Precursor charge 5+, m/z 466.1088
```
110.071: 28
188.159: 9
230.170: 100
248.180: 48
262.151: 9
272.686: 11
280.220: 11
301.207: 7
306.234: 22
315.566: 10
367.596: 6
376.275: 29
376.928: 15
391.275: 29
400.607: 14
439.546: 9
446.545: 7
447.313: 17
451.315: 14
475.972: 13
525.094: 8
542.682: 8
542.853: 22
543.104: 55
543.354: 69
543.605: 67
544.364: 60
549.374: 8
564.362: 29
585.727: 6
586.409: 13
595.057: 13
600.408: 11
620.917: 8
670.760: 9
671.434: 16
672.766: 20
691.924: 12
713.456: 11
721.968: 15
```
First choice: [TMT6plex]-K[TMT6plex]K[TMT6plex]PSAPEK[TMT6plex]PAK[TMT6plex]
Posterior probability: 99%
Mods: a TMT 6/10/11-plex tag on the N-terminus, a TMT 6/10/11-plex tag on K1, a TMT 6/10/11-plex tag on K2, a TMT 6/10/11-plex tag on K8 and a TMT 6/10/11-plex tag on K11
Elemental formula: C93[13C]20H193N20[15N]5O25
Calculated mass: 2325.5122 Da
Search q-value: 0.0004
From protein: Activated RNA polymerase II transcriptional coactivator p15 (sub1b, I3K8U8)
Location: 27-37
Observed mass: 2325.508 Da
Order not shown by the fragments: K1-K2, P3-S4, P6-E7
Identified fragments:
m/z 376.275: y1
m/z 447.313: y2
m/z 544.364: y3
m/z 272.686: y3++
m/z 451.315: y4++
m/z 564.362: y6++
m/z 691.924: y9++
m/z 315.566: b2+++
m/z 376.928: b4+++
m/z 600.408: b5++
m/z 400.607: b5+++
m/z 713.456: b7++
m/z 475.972: b7+++
m/z 595.057: b8+++
m/z 230.170: intact tag

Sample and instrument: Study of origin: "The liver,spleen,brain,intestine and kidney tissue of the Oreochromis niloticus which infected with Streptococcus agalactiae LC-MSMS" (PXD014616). The sample analysed here came from Oreochromis niloticus niloticus. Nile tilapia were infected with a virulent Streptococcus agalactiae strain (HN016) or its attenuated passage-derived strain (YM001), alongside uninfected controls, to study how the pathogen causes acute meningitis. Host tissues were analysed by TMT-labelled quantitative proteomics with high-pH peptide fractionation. The sample: fraction: 10. Protein digestion was performed with trypsin. Tandem mass spectra were obtained on Q Exactive by means of HCD fragmentation.